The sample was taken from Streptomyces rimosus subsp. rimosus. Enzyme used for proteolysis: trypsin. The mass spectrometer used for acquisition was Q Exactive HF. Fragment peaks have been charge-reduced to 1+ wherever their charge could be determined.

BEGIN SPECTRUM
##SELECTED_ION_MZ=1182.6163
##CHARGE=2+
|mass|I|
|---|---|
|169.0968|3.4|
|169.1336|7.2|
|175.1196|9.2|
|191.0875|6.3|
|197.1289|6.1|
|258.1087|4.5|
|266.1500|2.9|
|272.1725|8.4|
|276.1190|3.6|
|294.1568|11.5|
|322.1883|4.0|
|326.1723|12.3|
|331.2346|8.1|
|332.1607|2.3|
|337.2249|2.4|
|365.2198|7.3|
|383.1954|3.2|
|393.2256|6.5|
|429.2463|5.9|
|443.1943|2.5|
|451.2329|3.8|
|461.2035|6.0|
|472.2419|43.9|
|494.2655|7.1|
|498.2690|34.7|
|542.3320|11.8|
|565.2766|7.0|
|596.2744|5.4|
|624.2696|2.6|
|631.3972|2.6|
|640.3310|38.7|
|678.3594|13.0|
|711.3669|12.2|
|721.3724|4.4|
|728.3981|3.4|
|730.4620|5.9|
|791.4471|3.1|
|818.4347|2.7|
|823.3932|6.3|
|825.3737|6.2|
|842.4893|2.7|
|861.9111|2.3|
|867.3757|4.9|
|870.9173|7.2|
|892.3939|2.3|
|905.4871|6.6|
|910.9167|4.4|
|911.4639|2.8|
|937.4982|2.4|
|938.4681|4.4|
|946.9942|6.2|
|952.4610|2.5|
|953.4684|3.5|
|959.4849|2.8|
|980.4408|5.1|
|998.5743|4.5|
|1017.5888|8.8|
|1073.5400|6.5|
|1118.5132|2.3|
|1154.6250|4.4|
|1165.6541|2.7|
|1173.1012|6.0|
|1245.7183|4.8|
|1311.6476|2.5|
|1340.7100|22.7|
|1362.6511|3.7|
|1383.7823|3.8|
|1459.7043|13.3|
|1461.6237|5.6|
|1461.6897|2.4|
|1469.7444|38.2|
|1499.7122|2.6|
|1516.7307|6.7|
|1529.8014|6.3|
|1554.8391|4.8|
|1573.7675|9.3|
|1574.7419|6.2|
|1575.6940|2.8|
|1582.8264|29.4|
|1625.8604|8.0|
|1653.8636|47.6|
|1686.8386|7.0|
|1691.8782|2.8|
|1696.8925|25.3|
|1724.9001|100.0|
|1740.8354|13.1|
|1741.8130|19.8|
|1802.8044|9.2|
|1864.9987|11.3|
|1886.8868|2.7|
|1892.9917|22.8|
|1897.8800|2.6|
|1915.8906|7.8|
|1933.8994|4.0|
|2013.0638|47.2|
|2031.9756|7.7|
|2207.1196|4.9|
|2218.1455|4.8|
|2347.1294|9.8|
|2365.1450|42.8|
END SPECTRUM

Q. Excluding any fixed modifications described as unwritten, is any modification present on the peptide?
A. No modifications to list.

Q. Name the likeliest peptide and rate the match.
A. RVVYLVTGEHADEIAAPAPVEGA (0.99)

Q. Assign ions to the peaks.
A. y3 276.1190 | y5 472.2419 | y7 640.3310 | y8 711.3669 | b5 631.3972 | b6 730.4620 | b9 1017.5888 | b10 1154.6250 | b12 1340.7100 | b13 1469.7444 | b14 1582.8264 | b15 1653.8636 | b16 1724.9001 | b18 1892.9917 | b18^2 946.9942 | b21 2218.1455 | y3-H2O 258.1087 | b15-H2O^2 818.4347 | a14 1554.8391 | a15 1625.8604 | a18 1864.9987 | int AP 169.0968 | int PV-CO 169.1336 | int PV 197.1289 | int PAP 266.1500 | int PVE 326.1723 | int PAPV 365.2198 | int PVEG 383.1954 | int PAPVE 494.2655

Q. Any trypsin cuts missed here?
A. 1, located after R1.

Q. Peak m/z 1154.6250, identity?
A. Ion b10 is the peak at m/z 1154.6250: the first 10 residues (RVVYLVTGEH), charge 1+.